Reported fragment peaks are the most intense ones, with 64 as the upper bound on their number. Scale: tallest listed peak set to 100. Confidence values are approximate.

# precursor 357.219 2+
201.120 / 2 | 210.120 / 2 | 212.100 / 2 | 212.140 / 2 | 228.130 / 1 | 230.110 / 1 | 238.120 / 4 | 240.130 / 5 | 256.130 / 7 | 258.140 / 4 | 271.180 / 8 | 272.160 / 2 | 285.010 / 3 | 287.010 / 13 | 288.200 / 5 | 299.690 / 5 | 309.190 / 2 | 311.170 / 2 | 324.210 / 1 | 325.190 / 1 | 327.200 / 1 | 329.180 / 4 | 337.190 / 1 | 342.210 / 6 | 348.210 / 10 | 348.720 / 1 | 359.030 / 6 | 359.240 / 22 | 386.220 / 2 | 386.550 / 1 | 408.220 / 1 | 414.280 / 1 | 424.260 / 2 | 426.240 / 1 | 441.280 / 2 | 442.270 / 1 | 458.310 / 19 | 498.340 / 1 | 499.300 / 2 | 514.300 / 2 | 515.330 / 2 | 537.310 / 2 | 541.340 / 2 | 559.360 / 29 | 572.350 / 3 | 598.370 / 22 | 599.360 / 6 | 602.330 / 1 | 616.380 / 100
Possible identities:
1. PGTVALR [0.99]
Mods: none
Elemental formula: C31H56N10O9
Monoisotopic mass: 712.4232 Da
Matched intensity: 78%
Cleavages seen: 5 of 6
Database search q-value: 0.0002
Observed mass: 712.423 Da
Order not shown by the fragments: L6-R7
Annotated peaks:
* 228.130 = a3
* 238.120 = b3-H2O
* 256.130 = b3
* 271.180 = y2-NH3
* 272.160 = int TVA
* 288.200 = y2
* 299.690 = y6-H2O^2
* 337.190 = b4-H2O
* 342.210 = y3-NH3
* 348.210 = parent-H2O^2
* 359.240 = y3
* 408.220 = b5-H2O
* 426.240 = b5
* 441.280 = y4-NH3
* 458.310 = y4
* 541.340 = y5-H2O
* 559.360 = y5
* 598.370 = y6-H2O
* 599.360 = y6-NH3
* 616.380 = y6

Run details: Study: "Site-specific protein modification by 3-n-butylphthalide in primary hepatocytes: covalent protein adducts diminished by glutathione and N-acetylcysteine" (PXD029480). organism=Rattus norvegicus. For digestion, trypsin was used. Spectra from Q Exactive HF-X.